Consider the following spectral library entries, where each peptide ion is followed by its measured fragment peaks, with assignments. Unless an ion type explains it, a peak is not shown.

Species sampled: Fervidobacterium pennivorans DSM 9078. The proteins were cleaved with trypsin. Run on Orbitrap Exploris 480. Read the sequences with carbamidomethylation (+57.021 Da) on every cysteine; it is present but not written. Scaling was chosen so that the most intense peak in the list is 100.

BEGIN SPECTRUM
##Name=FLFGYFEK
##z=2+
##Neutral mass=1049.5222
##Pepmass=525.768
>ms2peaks
120.081 100 "F immonium"
129.102 40 "y1-H2O"
136.075 23 "Y immonium"
147.113 8 "y1"
233.165 28 "a2"
258.145 4 "y2-H2O"
261.159 5 "b2"
276.155 4 "y2"
368.159 8 "internal FGY"
423.222 7 "y3"
586.287 3 "y4"
643.304 9 "y5"
790.376 17 "y6"
903.471 3 "y7"
END SPECTRUM
Reliability: high